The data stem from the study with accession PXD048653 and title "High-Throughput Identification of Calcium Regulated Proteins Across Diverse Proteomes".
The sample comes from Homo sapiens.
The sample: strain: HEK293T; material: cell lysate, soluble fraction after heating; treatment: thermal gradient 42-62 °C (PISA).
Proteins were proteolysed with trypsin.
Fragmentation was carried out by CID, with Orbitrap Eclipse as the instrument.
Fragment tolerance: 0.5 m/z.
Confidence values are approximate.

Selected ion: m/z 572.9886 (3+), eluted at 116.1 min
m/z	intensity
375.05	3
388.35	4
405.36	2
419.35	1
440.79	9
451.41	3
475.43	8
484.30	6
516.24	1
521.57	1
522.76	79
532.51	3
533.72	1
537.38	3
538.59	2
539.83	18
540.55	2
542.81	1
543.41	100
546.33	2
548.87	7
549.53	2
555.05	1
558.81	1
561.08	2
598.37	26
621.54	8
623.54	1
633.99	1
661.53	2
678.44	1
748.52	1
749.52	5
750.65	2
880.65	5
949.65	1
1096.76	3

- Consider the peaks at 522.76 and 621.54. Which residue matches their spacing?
  It works out to 98.78, which fits valine (V) (residue mass 99.07).

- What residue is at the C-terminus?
  It is alanine (A).

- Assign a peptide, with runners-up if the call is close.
  [TMTpro]-LMEAMSEVK[TMTpro]A
Confidence: very strong

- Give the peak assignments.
  440.79 b5^2
475.43 b6-18^2
484.30 b6^2
522.76 y2
539.83 b7-18^2
548.87 b7^2
598.37 b8^2
621.54 y3
749.52 b4
880.65 b5
1096.76 b7

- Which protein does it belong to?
  Vacuolar protein sorting-associated protein 33B (VPS33B, Q9H267), residues 608 to 617.

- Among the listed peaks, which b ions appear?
  b4, b5, b6, b7 and b8.

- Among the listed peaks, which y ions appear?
  y2 and y3.

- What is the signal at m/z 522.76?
  The m/z 522.76 peak is y2, meaning the last 2 residues (KA), charge 1+.